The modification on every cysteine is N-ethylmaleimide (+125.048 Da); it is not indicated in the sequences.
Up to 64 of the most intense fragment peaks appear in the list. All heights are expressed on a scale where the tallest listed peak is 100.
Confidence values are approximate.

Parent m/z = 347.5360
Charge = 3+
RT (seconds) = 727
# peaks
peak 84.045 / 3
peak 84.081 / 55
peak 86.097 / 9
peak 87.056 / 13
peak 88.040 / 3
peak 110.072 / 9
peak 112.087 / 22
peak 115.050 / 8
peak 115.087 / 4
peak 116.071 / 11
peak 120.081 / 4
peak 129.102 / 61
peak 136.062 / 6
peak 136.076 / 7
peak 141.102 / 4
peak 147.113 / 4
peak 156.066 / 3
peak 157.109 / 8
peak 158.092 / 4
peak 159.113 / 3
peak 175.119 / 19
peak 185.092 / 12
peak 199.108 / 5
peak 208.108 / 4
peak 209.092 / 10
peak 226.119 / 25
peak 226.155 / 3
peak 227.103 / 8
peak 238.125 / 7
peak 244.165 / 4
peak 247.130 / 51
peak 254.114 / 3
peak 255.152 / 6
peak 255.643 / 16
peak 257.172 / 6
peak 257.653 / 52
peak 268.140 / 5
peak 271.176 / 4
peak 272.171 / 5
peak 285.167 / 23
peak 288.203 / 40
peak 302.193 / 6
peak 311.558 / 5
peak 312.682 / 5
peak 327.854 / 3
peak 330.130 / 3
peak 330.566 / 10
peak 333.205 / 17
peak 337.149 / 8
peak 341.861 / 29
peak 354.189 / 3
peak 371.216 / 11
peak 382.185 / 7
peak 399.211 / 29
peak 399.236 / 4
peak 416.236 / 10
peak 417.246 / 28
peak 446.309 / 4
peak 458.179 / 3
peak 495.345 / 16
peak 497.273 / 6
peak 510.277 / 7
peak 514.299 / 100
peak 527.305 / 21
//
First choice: RQNKPELR
Confidence: firm, 99%
Alternative assignments: none in contention
PTMs: none; Theoretical neutral mass: 1039.5887 Da; Error: -2.4 ppm; Intensity explained: 63%; Cleavages seen: 6 of 7; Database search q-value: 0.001; Neutral mass: 1039.586 Da; Termini: one end was not made by the enzyme; Residues the ladder does not order: R1-Q2
Ion assignments:
84.045  immonium E-H2O
84.081  immonium K-NH3
86.097  immonium L/I
87.056  immonium N
112.087  immonium R-NH3
157.109  y1-H2O+
158.092  y1-NH3+
175.119  y1+
199.108  int. PE-CO
209.092  int. PE-H2O
226.155  int. KP
227.103  int. PE
255.152  b4-H2O++
255.643  b4-NH3++
257.172  a2+
257.653  y4++
268.140  b2-NH3+
271.176  y2-NH3+
285.167  b2+
288.203  y2+
312.682  b5++
341.861  precursor-NH3+++
371.216  a3+
382.185  b3-NH3+
399.211  b3+
399.236  y3-H2O+
417.246  y3+
497.273  y4-NH3+
510.277  b4-NH3+
514.299  y4+
527.305  b4+

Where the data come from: In terms of species, the sample is from Caenorhabditis elegans. Study of how proteasome loss changes ubiquitinated peptides in young adult Caenorhabditis elegans. Day-5 adult worms were fed control vector RNAi or rpn-6 RNAi, and diGly-modified peptides were enriched and quantified label-free. Sample conditions: material: whole worms; genotype: wild type; time: day 5 of adulthood; extract: diGly (K-ε-GG) peptide enrichment; treatment: rpn-6 RNAi. Cleavage enzyme: trypsin. Spectra were recorded on Q Exactive HF using HCD fragmentation.